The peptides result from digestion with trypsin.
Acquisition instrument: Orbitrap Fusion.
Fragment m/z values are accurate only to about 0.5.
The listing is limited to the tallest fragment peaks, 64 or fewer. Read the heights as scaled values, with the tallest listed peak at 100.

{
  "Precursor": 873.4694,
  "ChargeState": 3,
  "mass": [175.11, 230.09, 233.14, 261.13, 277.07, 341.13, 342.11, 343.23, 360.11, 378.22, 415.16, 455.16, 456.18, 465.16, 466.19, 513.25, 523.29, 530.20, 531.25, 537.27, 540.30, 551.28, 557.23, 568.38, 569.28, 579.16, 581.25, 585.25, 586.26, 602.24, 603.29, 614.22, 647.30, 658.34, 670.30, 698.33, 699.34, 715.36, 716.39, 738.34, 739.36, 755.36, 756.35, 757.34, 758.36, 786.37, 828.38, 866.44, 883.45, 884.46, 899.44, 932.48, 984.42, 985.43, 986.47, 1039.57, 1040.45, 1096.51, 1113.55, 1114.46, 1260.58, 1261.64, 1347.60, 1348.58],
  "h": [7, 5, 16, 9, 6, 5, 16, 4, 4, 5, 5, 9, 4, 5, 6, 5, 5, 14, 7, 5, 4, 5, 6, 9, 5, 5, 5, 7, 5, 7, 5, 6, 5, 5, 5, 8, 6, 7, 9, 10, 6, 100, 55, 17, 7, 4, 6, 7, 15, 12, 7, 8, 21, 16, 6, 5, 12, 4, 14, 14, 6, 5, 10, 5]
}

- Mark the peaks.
  175.11  y1 +R
530.20  y4 +NQL
658.34  y5 +Q
755.36  y6 +P
378.22  y6^2
883.45  y7 +Q
984.42  y8 +T
1113.55  y9 +E
557.23  y9^2
1260.58  y10 +F
1347.60  y11 +S
261.13  b2 +FI
602.24  b5 +INN
715.36  b6 +I
828.38  b7 +I
899.44  b8 +A
932.48  b17^2
513.25  y4-17
738.34  y6-17
866.44  y7-17
1096.51  y9-17
585.25  b5-17
698.33  b6-17
1039.57  b10-18
1040.45  b10-17
233.14  a2
1114.46  y20-17^2 or y20-18^2
739.36  y6-17+i
756.35  y6+i
985.43  y8+i
1261.64  y10+i
1348.58  y11+i

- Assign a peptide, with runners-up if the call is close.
  FIINNIIAASLTSFETQPQNQLR
Confidence: 0.99
Not ruled out: none found

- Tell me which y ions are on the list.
  y1, y4, y5, y6, y7, y8, y9, y10 and y11.

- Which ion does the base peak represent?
  m/z 755.36 corresponds to y6, i.e. the last 6 residues (PQNQLR), charge 1+.

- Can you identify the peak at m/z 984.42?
  m/z 984.42, ion y8, the last 8 residues (TQPQNQLR), charge 1+.